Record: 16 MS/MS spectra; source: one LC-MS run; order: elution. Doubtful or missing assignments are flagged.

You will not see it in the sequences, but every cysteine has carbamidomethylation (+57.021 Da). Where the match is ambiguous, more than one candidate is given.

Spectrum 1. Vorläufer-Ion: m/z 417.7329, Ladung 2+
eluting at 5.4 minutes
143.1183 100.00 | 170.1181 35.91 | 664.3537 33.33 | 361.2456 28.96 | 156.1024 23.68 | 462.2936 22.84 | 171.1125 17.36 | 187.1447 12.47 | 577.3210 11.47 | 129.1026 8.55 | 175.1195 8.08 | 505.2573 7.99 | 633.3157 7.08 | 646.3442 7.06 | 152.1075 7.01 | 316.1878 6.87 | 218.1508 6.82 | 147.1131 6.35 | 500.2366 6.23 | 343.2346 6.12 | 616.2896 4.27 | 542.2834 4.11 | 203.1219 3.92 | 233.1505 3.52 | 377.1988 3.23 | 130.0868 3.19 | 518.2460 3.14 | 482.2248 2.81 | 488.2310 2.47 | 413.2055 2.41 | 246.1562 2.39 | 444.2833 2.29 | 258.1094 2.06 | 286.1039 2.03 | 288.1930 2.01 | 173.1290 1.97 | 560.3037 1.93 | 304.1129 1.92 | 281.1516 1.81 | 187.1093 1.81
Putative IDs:
- AVSDTK(hib)K (90%)
Peak annotations:
* 143.1183 = a2
* 664.3537 = y5
* 361.2456 = y2
* 462.2936 = y3
* 171.1125 = b2
* 577.3210 = y4
* 129.1026 = y1-18
* 646.3442 = y5-18
* 316.1878 = int. TK(hib)
* 147.1131 = y1
* 343.2346 = y2-18
* 130.0868 = y1-17
* 518.2460 = int. SDTK(hib)
* 444.2833 = y3-18
* 286.1039 = int. SDT-18
* 288.1930 = int. TK(hib)-28
* 304.1129 = int. SDT
* 187.1093 = int. VS

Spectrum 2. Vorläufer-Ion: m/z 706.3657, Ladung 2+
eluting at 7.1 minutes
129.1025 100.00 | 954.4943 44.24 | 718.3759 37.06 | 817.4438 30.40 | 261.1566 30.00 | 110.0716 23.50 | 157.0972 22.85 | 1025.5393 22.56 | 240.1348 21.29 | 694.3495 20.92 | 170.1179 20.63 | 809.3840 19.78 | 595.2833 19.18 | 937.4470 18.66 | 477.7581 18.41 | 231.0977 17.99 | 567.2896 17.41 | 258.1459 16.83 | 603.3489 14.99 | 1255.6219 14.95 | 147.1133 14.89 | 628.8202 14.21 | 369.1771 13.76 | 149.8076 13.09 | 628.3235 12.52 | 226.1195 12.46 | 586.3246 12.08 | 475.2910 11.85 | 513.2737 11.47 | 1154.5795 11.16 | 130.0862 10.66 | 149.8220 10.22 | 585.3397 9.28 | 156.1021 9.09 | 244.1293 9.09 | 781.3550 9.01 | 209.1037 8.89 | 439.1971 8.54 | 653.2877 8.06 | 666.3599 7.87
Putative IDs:
- GVTEAHVDQK(hib)NK (90%)
Peak annotations:
* 129.1025 = a2
* 954.4943 = y7
* 718.3759 = y5
* 817.4438 = y6
* 261.1566 = y2
* 110.0716 = imm H
* 157.0972 = b2
* 1025.5393 = y8
* 240.1348 = b3-18
* 694.3495 = b7
* 809.3840 = b8
* 595.2833 = b6
* 937.4470 = b9
* 477.7581 = y7^2
* 231.0977 = int. TE
* 567.2896 = b10-18^2
* 258.1459 = b3
* 603.3489 = y4
* 1255.6219 = y10
* 147.1133 = y1
* 628.8202 = y10^2 iso1
* 369.1771 = b4-18
* 628.3235 = y10^2
* 586.3246 = y4-17
* 475.2910 = y3
* 513.2737 = y8^2
* 1154.5795 = y9
* 130.0862 = y1-17
* 585.3397 = y4-18
* 244.1293 = y2-17
* 209.1037 = int. AH
* 439.1971 = int. TEAH
* 666.3599 = a7

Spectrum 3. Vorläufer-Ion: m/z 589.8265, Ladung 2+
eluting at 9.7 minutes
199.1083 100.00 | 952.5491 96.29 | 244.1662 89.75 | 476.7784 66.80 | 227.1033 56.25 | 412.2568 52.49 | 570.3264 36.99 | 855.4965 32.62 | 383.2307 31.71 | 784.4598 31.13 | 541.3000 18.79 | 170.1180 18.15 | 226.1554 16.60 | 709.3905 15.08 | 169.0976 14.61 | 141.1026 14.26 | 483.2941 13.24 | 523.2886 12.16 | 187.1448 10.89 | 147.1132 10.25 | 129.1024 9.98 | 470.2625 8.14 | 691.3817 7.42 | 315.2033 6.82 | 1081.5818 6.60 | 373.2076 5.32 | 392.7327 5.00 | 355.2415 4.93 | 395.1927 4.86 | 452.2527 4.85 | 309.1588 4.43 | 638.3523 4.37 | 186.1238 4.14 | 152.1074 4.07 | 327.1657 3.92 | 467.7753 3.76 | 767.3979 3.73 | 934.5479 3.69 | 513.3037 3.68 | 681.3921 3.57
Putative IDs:
- PEPAK(hib)SAPAPK (90%)
Peak annotations:
* 199.1083 = a2
* 952.5491 = y9
* 244.1662 = y2
* 476.7784 = y9^2
* 227.1033 = b2
* 412.2568 = y4
* 570.3264 = y6
* 855.4965 = y8
* 383.2307 = int. PAK(hib)
* 784.4598 = y7
* 541.3000 = y10^2
* 226.1554 = y2-18
* 169.0976 = int. PA
* 141.1026 = int. PA-28
* 483.2941 = y5
* 147.1132 = y1
* 129.1024 = y1-18
* 470.2625 = int. PAK(hib)S
* 315.2033 = y3
* 373.2076 = int. AK(hib)S
* 392.7327 = y7^2
* 395.1927 = b4
* 638.3523 = int. PAK(hib)SAP
* 327.1657 = int. SAPA
* 467.7753 = y9-18^2
* 767.3979 = b7

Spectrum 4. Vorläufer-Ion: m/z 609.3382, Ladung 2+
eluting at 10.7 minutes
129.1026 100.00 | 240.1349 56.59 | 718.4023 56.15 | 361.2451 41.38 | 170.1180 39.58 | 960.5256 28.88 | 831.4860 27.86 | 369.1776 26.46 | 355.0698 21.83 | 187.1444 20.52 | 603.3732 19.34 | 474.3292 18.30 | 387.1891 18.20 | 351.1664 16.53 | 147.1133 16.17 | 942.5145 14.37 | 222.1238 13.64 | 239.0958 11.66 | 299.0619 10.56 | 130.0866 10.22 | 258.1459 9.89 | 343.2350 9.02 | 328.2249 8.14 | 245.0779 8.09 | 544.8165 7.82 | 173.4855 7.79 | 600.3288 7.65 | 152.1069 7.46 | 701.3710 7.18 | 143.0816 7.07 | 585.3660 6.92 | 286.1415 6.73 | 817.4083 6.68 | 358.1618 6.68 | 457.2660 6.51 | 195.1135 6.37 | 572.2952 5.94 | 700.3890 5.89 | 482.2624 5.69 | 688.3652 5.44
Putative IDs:
- EKELDELK(hib)K (90%)
Peak annotations:
* 129.1026 = y1-18
* 240.1349 = b2-18
* 718.4023 = y5
* 361.2451 = y2
* 960.5256 = y7
* 831.4860 = y6
* 369.1776 = b3-18
* 603.3732 = y4
* 474.3292 = y3
* 387.1891 = b3
* 147.1133 = y1
* 942.5145 = y7-18
* 130.0866 = y1-17
* 258.1459 = b2
* 343.2350 = y2-18
* 328.2249 = int. LK(hib)
* 245.0779 = int. DE
* 544.8165 = y8^2
* 600.3288 = prec-18^2
* 701.3710 = y5-17
* 585.3660 = y4-18
* 358.1618 = int. ELD
* 457.2660 = int. ELK(hib)
* 572.2952 = int. DELK(hib)
* 700.3890 = y5-18
* 482.2624 = b4-18

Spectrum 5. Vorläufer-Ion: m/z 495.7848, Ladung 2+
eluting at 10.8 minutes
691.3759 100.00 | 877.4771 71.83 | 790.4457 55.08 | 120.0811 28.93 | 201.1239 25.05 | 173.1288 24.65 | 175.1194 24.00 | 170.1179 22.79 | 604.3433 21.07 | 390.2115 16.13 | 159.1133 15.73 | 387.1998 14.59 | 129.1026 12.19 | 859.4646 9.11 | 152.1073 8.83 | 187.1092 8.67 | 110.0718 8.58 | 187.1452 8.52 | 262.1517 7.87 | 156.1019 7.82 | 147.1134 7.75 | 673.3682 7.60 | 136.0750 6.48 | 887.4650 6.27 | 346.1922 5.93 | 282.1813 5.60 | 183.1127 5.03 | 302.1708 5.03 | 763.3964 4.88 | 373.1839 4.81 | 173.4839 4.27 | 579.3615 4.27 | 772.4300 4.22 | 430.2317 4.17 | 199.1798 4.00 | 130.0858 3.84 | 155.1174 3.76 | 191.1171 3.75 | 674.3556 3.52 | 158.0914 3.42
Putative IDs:
- LSVSK(hib)QSR (90%)
Peak annotations:
* 691.3759 = y5
* 877.4771 = y7
* 790.4457 = y6
* 201.1239 = b2
* 173.1288 = a2
* 175.1194 = y1
* 604.3433 = y4
* 390.2115 = y3
* 159.1133 = int. SV-28
* 859.4646 = y7-18
* 187.1092 = int. SV
* 262.1517 = y2
* 673.3682 = y5-18
* 346.1922 = y5^2
* 282.1813 = b3-18
* 183.1127 = b2-18
* 302.1708 = int. SK(hib)
* 373.1839 = y3-17
* 772.4300 = y6-18
* 430.2317 = int. SK(hib)Q
* 674.3556 = y5-17
* 158.0914 = y1-17

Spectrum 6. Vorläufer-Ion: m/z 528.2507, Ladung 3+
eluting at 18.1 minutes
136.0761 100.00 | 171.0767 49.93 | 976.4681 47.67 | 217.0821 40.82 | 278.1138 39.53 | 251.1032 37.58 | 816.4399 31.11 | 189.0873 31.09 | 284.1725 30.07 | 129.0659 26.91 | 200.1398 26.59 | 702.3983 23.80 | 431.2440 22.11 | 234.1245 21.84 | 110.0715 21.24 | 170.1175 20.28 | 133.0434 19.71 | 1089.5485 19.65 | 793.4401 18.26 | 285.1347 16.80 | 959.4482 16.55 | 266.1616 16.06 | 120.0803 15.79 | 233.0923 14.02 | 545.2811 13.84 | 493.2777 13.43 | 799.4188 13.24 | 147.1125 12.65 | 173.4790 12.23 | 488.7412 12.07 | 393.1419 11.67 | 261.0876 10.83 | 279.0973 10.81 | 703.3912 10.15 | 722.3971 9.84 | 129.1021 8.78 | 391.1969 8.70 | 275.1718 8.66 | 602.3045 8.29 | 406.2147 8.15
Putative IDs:
- TDYNLCNGK(hib)FHK (90%)
Peak annotations:
* 136.0761 = imm Y
* 976.4681 = y7
* 217.0821 = b2
* 278.1138 = int. YN
* 251.1032 = int. DY-28
* 816.4399 = y6
* 189.0873 = a2
* 284.1725 = y2
* 702.3983 = y5
* 431.2440 = y3
* 110.0715 = imm H
* 133.0434 = imm C(cam)
* 1089.5485 = y8
* 285.1347 = int. FH
* 959.4482 = y7-17
* 266.1616 = y2-18
* 120.0803 = imm F
* 545.2811 = y8^2
* 799.4188 = y6-17
* 147.1125 = y1
* 488.7412 = y7^2
* 393.1419 = int. DYN
* 279.0973 = int. DY
* 129.1021 = y1-18
* 391.1969 = int. YNL
* 602.3045 = y9^2

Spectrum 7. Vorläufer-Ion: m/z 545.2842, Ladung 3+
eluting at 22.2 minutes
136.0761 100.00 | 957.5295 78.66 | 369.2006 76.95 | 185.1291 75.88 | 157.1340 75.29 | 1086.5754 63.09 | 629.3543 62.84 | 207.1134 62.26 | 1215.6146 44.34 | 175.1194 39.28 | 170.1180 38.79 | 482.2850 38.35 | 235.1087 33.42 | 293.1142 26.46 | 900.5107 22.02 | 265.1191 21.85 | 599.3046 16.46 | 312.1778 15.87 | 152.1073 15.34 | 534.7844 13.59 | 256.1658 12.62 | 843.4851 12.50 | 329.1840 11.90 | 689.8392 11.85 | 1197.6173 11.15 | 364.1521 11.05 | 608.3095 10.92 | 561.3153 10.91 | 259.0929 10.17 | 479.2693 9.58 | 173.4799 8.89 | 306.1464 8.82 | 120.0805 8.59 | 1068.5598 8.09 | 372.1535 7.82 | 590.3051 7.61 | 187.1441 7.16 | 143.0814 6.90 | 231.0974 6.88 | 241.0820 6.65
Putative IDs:
- IAAYEEGGK(hib)FIGHR (90%)
Peak annotations:
* 136.0761 = imm Y
* 957.5295 = y8
* 369.2006 = y3
* 185.1291 = b2
* 157.1340 = a2
* 1086.5754 = y9
* 629.3543 = y5
* 207.1134 = int. AY-28
* 1215.6146 = y10
* 175.1194 = y1
* 482.2850 = y4
* 235.1087 = int. AY
* 293.1142 = int. YE
* 900.5107 = y7
* 265.1191 = int. YE-28
* 599.3046 = y10-18^2
* 312.1778 = y2
* 534.7844 = y9-18^2
* 256.1658 = b3
* 843.4851 = y6
* 329.1840 = int. GGK(hib)
* 689.8392 = y11^2
* 364.1521 = int. AYE
* 608.3095 = y10^2
* 259.0929 = int. EE
* 479.2693 = y8^2
* 306.1464 = int. AAY
* 120.0805 = imm F
* 1068.5598 = y9-18
* 143.0814 = int. AA
* 231.0974 = int. EE-28
* 241.0820 = int. EE-18

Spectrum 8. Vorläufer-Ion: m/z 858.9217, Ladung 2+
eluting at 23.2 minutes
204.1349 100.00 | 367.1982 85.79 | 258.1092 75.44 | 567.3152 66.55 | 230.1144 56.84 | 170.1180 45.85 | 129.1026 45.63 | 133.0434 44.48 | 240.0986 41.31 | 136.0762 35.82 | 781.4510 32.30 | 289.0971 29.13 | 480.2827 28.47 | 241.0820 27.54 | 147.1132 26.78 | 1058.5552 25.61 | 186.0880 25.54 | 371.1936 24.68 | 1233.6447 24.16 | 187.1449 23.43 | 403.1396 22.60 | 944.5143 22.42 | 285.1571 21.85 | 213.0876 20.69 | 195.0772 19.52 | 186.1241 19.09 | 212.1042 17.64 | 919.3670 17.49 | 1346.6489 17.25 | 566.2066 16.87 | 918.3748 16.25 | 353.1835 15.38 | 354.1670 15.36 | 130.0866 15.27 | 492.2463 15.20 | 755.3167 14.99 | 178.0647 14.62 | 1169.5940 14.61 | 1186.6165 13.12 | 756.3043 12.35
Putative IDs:
- QEICQNYK(hib)SLYGK (90%)
Peak annotations:
* 204.1349 = y2
* 367.1982 = y3
* 258.1092 = b2
* 567.3152 = y5
* 230.1144 = a2
* 129.1026 = y1-18
* 133.0434 = imm C(cam)
* 240.0986 = b2-18
* 136.0762 = imm Y
* 781.4510 = y6
* 289.0971 = int. CQ
* 480.2827 = y4
* 241.0820 = b2-17
* 147.1132 = y1
* 1058.5552 = y8
* 371.1936 = b3
* 403.1396 = int. CQN
* 944.5143 = y7
* 186.1241 = y2-18
* 919.3670 = b7-17
* 1346.6489 = y10
* 566.2066 = int. CQNY
* 918.3748 = b7-18
* 353.1835 = b3-18
* 354.1670 = b3-17
* 130.0866 = y1-17
* 492.2463 = int. NYK(hib)
* 755.3167 = b6-18
* 1169.5940 = y9-17
* 1186.6165 = y9
* 756.3043 = b6-17

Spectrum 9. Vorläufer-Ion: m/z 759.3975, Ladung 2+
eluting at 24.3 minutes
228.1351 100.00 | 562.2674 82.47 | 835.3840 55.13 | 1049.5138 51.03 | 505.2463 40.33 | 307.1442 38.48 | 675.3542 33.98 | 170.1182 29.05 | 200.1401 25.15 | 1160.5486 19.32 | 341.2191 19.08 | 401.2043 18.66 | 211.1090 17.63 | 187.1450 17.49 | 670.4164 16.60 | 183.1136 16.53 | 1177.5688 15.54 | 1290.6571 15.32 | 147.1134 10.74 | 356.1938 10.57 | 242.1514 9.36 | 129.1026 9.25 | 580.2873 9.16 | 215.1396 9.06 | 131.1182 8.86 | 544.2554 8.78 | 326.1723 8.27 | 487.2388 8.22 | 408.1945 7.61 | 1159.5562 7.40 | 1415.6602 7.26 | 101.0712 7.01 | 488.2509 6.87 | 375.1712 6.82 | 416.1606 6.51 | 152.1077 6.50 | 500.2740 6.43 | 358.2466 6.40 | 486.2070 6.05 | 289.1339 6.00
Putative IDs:
- INLQK(hib)CLGPTCK (90%)
Peak annotations:
* 228.1351 = b2
* 562.2674 = y5
* 835.3840 = y7
* 1049.5138 = y8
* 505.2463 = y4
* 307.1442 = y2
* 675.3542 = y6
* 200.1401 = a2
* 1160.5486 = y9-17
* 341.2191 = b3
* 211.1090 = b2-17
* 1177.5688 = y9
* 1290.6571 = y10
* 147.1134 = y1
* 356.1938 = int. NLQ
* 242.1514 = int. LQ
* 129.1026 = y1-18
* 580.2873 = y9-18^2
* 544.2554 = y5-18
* 487.2388 = y4-18
* 408.1945 = y3
* 1159.5562 = y9-18
* 101.0712 = imm Q
* 375.1712 = int. K(hib)C
* 416.1606 = int. GPTC
* 289.1339 = y2-18

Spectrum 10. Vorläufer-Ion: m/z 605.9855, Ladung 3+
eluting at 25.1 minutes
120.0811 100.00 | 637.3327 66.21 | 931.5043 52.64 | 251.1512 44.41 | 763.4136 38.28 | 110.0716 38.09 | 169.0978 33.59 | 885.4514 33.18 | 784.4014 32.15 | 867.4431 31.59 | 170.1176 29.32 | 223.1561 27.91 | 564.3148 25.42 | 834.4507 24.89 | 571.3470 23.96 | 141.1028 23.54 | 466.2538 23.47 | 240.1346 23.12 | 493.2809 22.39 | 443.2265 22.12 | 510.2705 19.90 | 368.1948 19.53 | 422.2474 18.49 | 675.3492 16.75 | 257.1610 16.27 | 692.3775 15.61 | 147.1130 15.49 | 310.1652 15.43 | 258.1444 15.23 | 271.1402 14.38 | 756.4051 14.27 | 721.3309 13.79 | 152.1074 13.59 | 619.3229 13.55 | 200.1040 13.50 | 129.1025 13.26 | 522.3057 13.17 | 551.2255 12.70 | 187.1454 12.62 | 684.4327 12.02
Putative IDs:
- HLGK(hib)DFTPAAQAAFQK (90%)
Peak annotations:
* 120.0811 = imm F
* 637.3327 = b5
* 931.5043 = y9
* 251.1512 = b2
* 763.4136 = y7
* 110.0716 = imm H
* 169.0978 = int. PA
* 885.4514 = b7
* 784.4014 = b6
* 867.4431 = b7-18
* 223.1561 = a2
* 564.3148 = y5
* 834.4507 = y8
* 141.1028 = int. PA-28
* 466.2538 = y9^2
* 240.1346 = int. PAA
* 493.2809 = y4
* 443.2265 = b7^2
* 510.2705 = int. PAAQAA
* 368.1948 = int. PAAQ
* 675.3492 = y6-17
* 257.1610 = y2-18
* 692.3775 = y6
* 147.1130 = y1
* 310.1652 = b5-18^2
* 258.1444 = y2-17
* 271.1402 = int. AAQ
* 756.4051 = a6
* 619.3229 = b5-18
* 200.1040 = int. AQ
* 129.1025 = y1-18
* 522.3057 = b4

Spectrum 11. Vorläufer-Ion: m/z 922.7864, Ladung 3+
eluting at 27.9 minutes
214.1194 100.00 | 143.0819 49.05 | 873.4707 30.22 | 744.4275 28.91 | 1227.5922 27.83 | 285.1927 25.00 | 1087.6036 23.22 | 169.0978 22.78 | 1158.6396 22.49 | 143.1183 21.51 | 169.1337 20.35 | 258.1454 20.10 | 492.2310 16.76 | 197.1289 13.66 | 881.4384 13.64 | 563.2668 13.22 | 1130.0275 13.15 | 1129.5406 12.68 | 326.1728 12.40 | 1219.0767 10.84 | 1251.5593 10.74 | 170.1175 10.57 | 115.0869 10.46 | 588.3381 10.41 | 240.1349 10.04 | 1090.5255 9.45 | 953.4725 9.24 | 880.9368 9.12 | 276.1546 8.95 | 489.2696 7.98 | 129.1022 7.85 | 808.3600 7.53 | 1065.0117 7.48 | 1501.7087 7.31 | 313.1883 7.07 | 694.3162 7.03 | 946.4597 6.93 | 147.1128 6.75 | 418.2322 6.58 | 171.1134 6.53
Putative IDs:
- AAAVPVEFK(hib)EHHLSEVQNMASEEK (85%)
Peak annotations:
* 214.1194 = b3
* 143.0819 = b2
* 1227.5922 = y20^2
* 285.1927 = a4
* 143.1183 = int. AV-28
* 169.1337 = int. VP-28
* 258.1454 = y2-18
* 492.2310 = y4
* 197.1289 = int. VP
* 563.2668 = y5
* 1129.5406 = y18^2
* 326.1728 = int. PVE
* 1219.0767 = y20-17^2
* 1251.5593 = y11
* 115.0869 = a2
* 276.1546 = y2
* 129.1022 = y1-18
* 808.3600 = y7
* 1065.0117 = y17^2
* 1501.7087 = y13
* 313.1883 = b4
* 694.3162 = y6
* 147.1128 = y1
* 171.1134 = int. AV

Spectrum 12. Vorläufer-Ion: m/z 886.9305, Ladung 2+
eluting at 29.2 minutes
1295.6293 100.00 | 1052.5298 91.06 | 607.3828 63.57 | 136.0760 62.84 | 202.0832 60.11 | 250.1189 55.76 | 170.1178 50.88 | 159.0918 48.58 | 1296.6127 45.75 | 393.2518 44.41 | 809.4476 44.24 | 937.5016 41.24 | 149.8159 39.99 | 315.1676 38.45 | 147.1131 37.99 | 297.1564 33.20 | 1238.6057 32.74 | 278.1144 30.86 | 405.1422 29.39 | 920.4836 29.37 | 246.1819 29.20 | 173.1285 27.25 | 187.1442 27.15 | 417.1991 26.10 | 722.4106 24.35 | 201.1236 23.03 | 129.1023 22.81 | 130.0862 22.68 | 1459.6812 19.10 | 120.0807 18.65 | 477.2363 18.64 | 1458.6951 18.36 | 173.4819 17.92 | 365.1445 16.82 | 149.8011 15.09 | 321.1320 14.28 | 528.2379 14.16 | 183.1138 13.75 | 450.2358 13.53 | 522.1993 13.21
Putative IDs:
- ISNYGWDQSDK(hib)FVK (90%)
Peak annotations:
* 1295.6293 = y10
* 1052.5298 = y8
* 607.3828 = y4
* 136.0760 = imm Y
* 202.0832 = int. SN
* 250.1189 = int. NY-28
* 159.0918 = imm W
* 393.2518 = y3
* 809.4476 = y6
* 937.5016 = y7
* 315.1676 = b3
* 147.1131 = y1
* 297.1564 = b3-18
* 1238.6057 = y9
* 278.1144 = int. NY
* 920.4836 = y7-17
* 246.1819 = y2
* 173.1285 = a2
* 417.1991 = int. SDK(hib)
* 722.4106 = y5
* 201.1236 = b2
* 129.1023 = y1-18
* 130.0862 = y1-17
* 120.0807 = imm F
* 477.2363 = int. DK(hib)F
* 1458.6951 = y11
* 365.1445 = int. SNY
* 183.1138 = b2-18
* 522.1993 = int. YGWD

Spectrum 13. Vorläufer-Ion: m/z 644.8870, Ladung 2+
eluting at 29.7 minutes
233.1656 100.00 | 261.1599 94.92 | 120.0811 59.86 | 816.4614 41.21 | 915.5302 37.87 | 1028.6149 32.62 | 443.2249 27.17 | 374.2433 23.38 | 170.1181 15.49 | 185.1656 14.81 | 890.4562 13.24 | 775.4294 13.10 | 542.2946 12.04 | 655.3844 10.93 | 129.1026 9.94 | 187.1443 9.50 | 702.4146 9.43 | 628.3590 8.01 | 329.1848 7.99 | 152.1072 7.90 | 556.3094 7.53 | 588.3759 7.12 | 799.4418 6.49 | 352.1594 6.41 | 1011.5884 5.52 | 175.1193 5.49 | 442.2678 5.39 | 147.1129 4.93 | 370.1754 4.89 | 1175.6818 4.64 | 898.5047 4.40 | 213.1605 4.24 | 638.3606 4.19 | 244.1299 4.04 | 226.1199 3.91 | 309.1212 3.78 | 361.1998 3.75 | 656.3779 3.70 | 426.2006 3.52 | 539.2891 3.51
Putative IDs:
- LFLVNNK(hib)INK (45%)
- LFLVNNKINK(hib) (15%)
Peak annotations (top candidate):
* 233.1656 = a2
* 261.1599 = b2
* 120.0811 = imm F
* 816.4614 = y6
* 915.5302 = b7
* 1028.6149 = b8
* 443.2249 = int. NNK(hib)
* 374.2433 = b3
* 185.1656 = int. LV-28
* 542.2946 = int. VNNK(hib)
* 129.1026 = y1-18
* 702.4146 = y5
* 329.1848 = int. NK(hib)
* 556.3094 = int. NNK(hib)I
* 588.3759 = y4
* 1011.5884 = b8-17
* 442.2678 = int. NK(hib)I
* 147.1129 = y1
* 1175.6818 = y9
* 898.5047 = b7-17
* 213.1605 = int. LV
* 244.1299 = y2-17

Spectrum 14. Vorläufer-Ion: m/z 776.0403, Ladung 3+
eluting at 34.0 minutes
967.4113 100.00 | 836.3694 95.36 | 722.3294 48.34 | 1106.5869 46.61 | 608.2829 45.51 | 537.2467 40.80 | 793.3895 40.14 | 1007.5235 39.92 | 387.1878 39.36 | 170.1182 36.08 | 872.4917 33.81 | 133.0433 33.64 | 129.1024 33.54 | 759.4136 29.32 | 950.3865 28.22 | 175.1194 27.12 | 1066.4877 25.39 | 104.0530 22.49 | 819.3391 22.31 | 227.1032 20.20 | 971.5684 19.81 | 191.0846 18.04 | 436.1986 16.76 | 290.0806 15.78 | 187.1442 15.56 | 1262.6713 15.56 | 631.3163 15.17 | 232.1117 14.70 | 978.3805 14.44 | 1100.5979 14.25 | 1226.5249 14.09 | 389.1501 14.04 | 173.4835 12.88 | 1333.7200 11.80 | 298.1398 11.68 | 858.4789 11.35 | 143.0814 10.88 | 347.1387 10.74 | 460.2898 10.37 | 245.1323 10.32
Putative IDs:
- LKDGK(hib)MIVECVMNNATCTR (50%)
- LK(hib)DGKMIVECVMNNATCTR (40%)
Peak annotations (top candidate):
* 967.4113 = y8
* 836.3694 = y7
* 722.3294 = y6
* 608.2829 = y5
* 537.2467 = y4
* 387.1878 = int. DGK(hib)
* 872.4917 = b7
* 133.0433 = imm C(cam)
* 759.4136 = b6
* 950.3865 = y8-17
* 175.1194 = y1
* 1066.4877 = y9
* 104.0530 = imm M
* 819.3391 = y7-17
* 971.5684 = b8
* 436.1986 = y3
* 290.0806 = int. EC
* 1100.5979 = b9
* 1226.5249 = y10
* 389.1501 = int. VEC
* 245.1323 = int. MI

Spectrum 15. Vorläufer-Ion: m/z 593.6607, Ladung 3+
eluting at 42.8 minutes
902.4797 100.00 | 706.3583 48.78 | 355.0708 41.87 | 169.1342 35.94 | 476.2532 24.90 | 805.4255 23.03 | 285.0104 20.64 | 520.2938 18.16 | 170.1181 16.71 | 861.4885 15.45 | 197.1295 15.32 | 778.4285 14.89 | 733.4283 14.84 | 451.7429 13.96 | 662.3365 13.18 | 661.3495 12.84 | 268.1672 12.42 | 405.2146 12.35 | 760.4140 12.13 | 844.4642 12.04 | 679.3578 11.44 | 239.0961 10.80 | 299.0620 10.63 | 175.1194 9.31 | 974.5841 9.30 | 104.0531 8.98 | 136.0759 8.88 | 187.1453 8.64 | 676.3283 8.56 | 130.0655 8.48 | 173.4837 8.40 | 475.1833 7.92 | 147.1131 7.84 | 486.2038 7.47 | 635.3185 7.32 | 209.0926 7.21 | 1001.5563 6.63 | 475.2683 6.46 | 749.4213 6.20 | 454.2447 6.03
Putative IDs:
- QPPVAWVVPVADK(hib)MR (90%)
Peak annotations:
* 902.4797 = y7
* 706.3583 = y5
* 169.1342 = int. PV-28
* 476.2532 = b5-17
* 805.4255 = y6
* 520.2938 = y3
* 197.1295 = int. PV
* 778.4285 = b7
* 451.7429 = y7^2
* 662.3365 = b6-17
* 661.3495 = b6-18
* 268.1672 = int. PVA
* 405.2146 = b4-17
* 760.4140 = b7-18
* 679.3578 = b6
* 175.1194 = y1
* 104.0531 = imm M
* 635.3185 = y4
* 209.0926 = b2-17
* 1001.5563 = y8
* 475.2683 = b5-18
* 454.2447 = int. PVAW

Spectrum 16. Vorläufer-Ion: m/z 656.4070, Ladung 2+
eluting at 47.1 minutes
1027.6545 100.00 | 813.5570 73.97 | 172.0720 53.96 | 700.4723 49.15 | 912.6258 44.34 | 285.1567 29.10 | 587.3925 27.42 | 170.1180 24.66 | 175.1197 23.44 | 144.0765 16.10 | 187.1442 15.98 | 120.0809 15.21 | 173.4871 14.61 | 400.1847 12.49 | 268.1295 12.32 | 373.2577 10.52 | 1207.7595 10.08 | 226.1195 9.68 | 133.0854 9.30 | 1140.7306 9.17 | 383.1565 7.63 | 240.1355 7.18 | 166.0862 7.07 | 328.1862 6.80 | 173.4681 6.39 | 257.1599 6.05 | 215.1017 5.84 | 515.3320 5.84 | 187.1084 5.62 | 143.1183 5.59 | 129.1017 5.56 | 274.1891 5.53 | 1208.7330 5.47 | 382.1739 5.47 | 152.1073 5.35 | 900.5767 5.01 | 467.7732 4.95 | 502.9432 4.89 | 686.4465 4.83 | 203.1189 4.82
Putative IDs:
- NGLDVLLK(hib)VVR (90%)
Peak annotations:
* 1027.6545 = y8
* 813.5570 = y6
* 172.0720 = b2
* 700.4723 = y5
* 912.6258 = y7
* 285.1567 = b3
* 587.3925 = y4
* 175.1197 = y1
* 144.0765 = a2
* 400.1847 = b4
* 268.1295 = b3-17
* 373.2577 = y3
* 1140.7306 = y9
* 383.1565 = b4-17
* 328.1862 = int. LDV
* 257.1599 = a3
* 215.1017 = int. DV
* 187.1084 = int. DV-28
* 274.1891 = y2
* 382.1739 = b4-18

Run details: The material is from Mus musculus. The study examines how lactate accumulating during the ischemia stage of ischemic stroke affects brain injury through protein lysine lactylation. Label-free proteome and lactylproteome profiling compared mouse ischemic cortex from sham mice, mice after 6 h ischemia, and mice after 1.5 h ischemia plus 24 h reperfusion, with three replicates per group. Digestion of the proteins employed trypsin. The instrument was Q Exactive Plus, and the fragmentation method was HCD.